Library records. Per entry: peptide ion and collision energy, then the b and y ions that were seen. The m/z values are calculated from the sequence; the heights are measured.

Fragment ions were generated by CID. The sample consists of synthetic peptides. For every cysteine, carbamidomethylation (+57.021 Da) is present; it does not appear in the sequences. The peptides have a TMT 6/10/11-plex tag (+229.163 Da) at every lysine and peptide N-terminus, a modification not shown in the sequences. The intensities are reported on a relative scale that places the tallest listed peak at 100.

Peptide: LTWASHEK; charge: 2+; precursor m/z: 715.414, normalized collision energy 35
```text
1. 1087.573 [100%] (y7)
2. 1054.552 [53%] (b7)
3. 986.526 [73%] (y6)
4. 925.509 [34%] (b6)
5. 800.446 [86%] (y5)
6. 788.450 [48%] (b5)
7. 729.409 [85%] (y4)
8. 642.377 [62%] (y3)
9. 630.381 [51%] (b3)
10. 544.290 [22%] (y7++)
11. 527.780 [2%] (b7++)
12. 505.318 [71%] (y2)
13. 493.766 [2%] (y6++)
14. 444.302 [53%] (b2)
15. 400.727 [19%] (y5++)
16. 376.276 [80%] (y1)
17. 365.208 [3%] (y4++)
18. 343.254 [50%] (b1)
```

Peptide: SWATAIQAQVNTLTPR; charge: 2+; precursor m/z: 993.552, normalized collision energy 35
```text
1. 1811.985 [6%] (b15)
2. 1714.932 [17%] (b14)
3. 1669.902 [30%] (y15)
4. 1613.885 [14%] (b13)
5. 1500.801 [6%] (b12)
6. 1483.823 [47%] (y14)
7. 1412.786 [66%] (y13)
8. 1399.753 [16%] (b11)
9. 1311.738 [56%] (y12)
10. 1285.710 [24%] (b10)
11. 1240.701 [71%] (y11)
12. 1186.642 [27%] (b9)
13. 1127.617 [100%] (y10)
14. 1058.583 [28%] (b8)
15. 999.558 [45%] (y9)
16. 928.521 [42%] (y8)
17. 859.488 [95%] (b6)
18. 835.455 [2%] (y15++)
19. 742.415 [8%] (y14++)
20. 706.896 [2%] (y13++)
21. 675.366 [5%] (b4)
22. 656.373 [2%] (y12++)
23. 620.854 [2%] (y11++)
24. 587.351 [4%] (y5)
25. 574.319 [4%] (b3)
26. 564.312 [4%] (y10++)
27. 503.282 [2%] (b2)
28. 500.283 [1%] (y9++)
29. 486.303 [8%] (y4)
30. 464.764 [1%] (y8++)
31. 317.202 [14%] (b1)
```

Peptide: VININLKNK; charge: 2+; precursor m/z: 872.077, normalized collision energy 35
```text
1. 1414.915 [70%] (y8)
2. 1367.877 [25%] (b8)
3. 1301.831 [78%] (y7)
4. 1253.835 [33%] (b7)
5. 1187.788 [35%] (y6)
6. 1074.703 [100%] (y5)
7. 960.661 [35%] (y4)
8. 896.577 [25%] (b6)
9. 847.577 [62%] (y3)
10. 783.493 [50%] (b5)
11. 707.961 [54%] (y8++)
12. 684.442 [44%] (b8++)
13. 669.450 [41%] (b4)
14. 651.419 [24%] (y7++)
15. 627.421 [22%] (b7++)
16. 594.397 [13%] (y6++)
17. 556.366 [77%] (b3)
18. 537.855 [7%] (y5++)
19. 490.319 [36%] (y2)
20. 480.834 [6%] (y4++)
21. 442.323 [42%] (b2)
22. 376.276 [30%] (y1)
23. 329.239 [49%] (b1)
```

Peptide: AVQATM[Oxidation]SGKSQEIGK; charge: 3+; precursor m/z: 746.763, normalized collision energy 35
```text
1. 969.540 [50%] (y14++)
2. 890.514 [50%] (y6)
3. 846.953 [50%] (b12++)
4. 718.403 [50%] (b10++)
5. 696.417 [50%] (y9++)
6. 675.424 [100%] (y4)
7. 546.381 [50%] (y3)
8. 528.334 [50%] (b3)
```

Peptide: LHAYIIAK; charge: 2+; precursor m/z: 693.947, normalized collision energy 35
```text
1. 1044.640 [100%] (y7)
2. 1011.619 [39%] (b7)
3. 940.582 [37%] (b6)
4. 907.581 [68%] (y6)
5. 836.544 [83%] (y5)
6. 827.498 [50%] (b5)
7. 714.414 [52%] (b4)
8. 673.481 [74%] (y4)
9. 560.397 [66%] (y3)
10. 551.350 [61%] (b3)
11. 522.824 [29%] (y7++)
12. 506.313 [5%] (b7++)
13. 480.313 [52%] (b2)
14. 470.795 [1%] (b6++)
15. 447.313 [59%] (y2)
16. 418.776 [2%] (y5++)
17. 414.252 [4%] (b5++)
18. 376.276 [73%] (y1)
19. 343.254 [61%] (b1)
20. 337.244 [1%] (y4++)
```

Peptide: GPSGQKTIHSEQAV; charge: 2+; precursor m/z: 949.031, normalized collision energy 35
```text
1. 1610.870 [2%] (y13)
2. 1426.785 [3%] (y11)
3. 1364.805 [3%] (b9)
4. 1241.705 [3%] (y9)
5. 1227.746 [20%] (b8)
6. 1114.662 [12%] (b7)
7. 1013.614 [7%] (b6)
8. 890.491 [53%] (b13++)
9. 884.447 [3%] (y8)
10. 854.973 [100%] (b12++)
11. 805.939 [5%] (y13++)
12. 790.943 [40%] (b11++)
13. 783.400 [3%] (y7)
14. 726.422 [21%] (b10++)
15. 713.896 [1%] (y11++)
16. 682.906 [46%] (b9++)
17. 670.315 [12%] (y6)
18. 656.357 [3%] (b5)
19. 614.377 [13%] (b8++)
20. 557.835 [7%] (b7++)
21. 528.298 [2%] (b4)
22. 471.276 [1%] (b3)
23. 287.192 [1%] (b1)
```

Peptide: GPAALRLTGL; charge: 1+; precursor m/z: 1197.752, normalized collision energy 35
```text
1. 1066.657 [93%] (b9)
2. 1009.636 [21%] (b8)
3. 911.567 [35%] (y9)
4. 908.588 [21%] (b7)
5. 814.515 [5%] (y8)
6. 795.504 [96%] (b6)
7. 743.477 [14%] (y7)
8. 672.440 [14%] (y6)
9. 639.403 [89%] (b5)
10. 559.356 [14%] (y5)
11. 526.319 [100%] (b4)
12. 455.282 [44%] (b3)
13. 384.244 [5%] (b2)
```

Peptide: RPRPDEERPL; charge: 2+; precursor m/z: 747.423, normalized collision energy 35
```text
1. 1109.590 [20%] (b7)
2. 1108.575 [15%] (y9)
3. 980.547 [16%] (b6)
4. 855.421 [13%] (y7)
5. 851.505 [100%] (b5)
6. 758.368 [1%] (y6)
7. 681.876 [27%] (b9++)
8. 643.341 [87%] (y5)
9. 639.425 [14%] (b3)
10. 633.349 [72%] (b8++)
11. 555.299 [5%] (b7++)
12. 554.791 [2%] (y9++)
13. 514.298 [49%] (y4)
14. 490.777 [3%] (b6++)
15. 426.256 [6%] (b5++)
16. 386.271 [17%] (b1)
17. 385.256 [16%] (y3)
```

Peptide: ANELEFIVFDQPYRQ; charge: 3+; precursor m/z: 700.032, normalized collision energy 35
```text
1. 1535.794 [2%] (b11)
2. 1407.736 [1%] (b10)
3. 1292.709 [1%] (b9)
4. 1145.640 [22%] (b8)
5. 1052.516 [14%] (y8)
6. 1046.572 [33%] (b7)
7. 976.509 [100%] (b14++)
8. 953.448 [34%] (y7)
9. 933.488 [41%] (b6)
10. 899.444 [7%] (y14++)
11. 806.379 [28%] (y6)
12. 786.419 [28%] (b5)
13. 691.352 [12%] (y5)
14. 657.377 [13%] (b4)
15. 656.838 [3%] (y10++)
16. 583.304 [3%] (y9++)
17. 563.294 [90%] (y4)
18. 544.293 [3%] (b3)
19. 526.762 [12%] (y8++)
20. 477.227 [8%] (y7++)
21. 466.241 [5%] (y3)
22. 346.180 [1%] (y5++)
23. 303.178 [16%] (y2)
24. 233.624 [1%] (y3++)
```

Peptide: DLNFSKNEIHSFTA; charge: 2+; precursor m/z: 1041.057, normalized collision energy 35
```text
1. 1736.917 [10%] (y13)
2. 1656.911 [1%] (b10)
3. 1623.833 [5%] (y12)
4. 1519.852 [47%] (b9)
5. 1509.790 [6%] (y11)
6. 1406.768 [35%] (b8)
7. 1362.721 [14%] (y10)
8. 1277.725 [12%] (b7)
9. 1275.689 [6%] (y9)
10. 1163.682 [9%] (b6)
11. 996.533 [40%] (b13++)
12. 946.009 [37%] (b12++)
13. 918.432 [6%] (y8)
14. 872.475 [86%] (b11++)
15. 868.962 [18%] (y13++)
16. 828.959 [100%] (b10++)
17. 812.420 [2%] (y12++)
18. 806.425 [11%] (b5)
19. 804.389 [3%] (y7)
20. 760.430 [73%] (b9++)
21. 755.399 [3%] (y11++)
22. 719.393 [11%] (b4)
23. 703.888 [48%] (b8++)
24. 681.864 [3%] (y10++)
25. 675.346 [5%] (y6)
26. 639.366 [11%] (b7++)
27. 572.324 [12%] (b3)
28. 562.262 [15%] (y5)
29. 459.719 [1%] (y8++)
30. 458.281 [6%] (b2)
31. 345.197 [18%] (b1)
32. 338.171 [1%] (y3)
```

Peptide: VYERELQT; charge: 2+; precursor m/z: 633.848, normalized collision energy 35
```text
1. 1019.572 [10%] (b6)
2. 938.458 [31%] (y7)
3. 777.446 [4%] (b4)
4. 775.394 [8%] (y6)
5. 646.352 [17%] (y5)
6. 621.345 [29%] (b3)
7. 574.319 [100%] (b7++)
8. 510.290 [25%] (b6++)
9. 492.302 [10%] (b2)
10. 490.251 [4%] (y4)
11. 469.733 [27%] (y7++)
12. 453.748 [25%] (b5++)
13. 389.226 [12%] (b4++)
14. 388.201 [4%] (y6++)
15. 329.239 [17%] (b1)
16. 323.680 [2%] (y5++)
17. 248.124 [10%] (y2)
```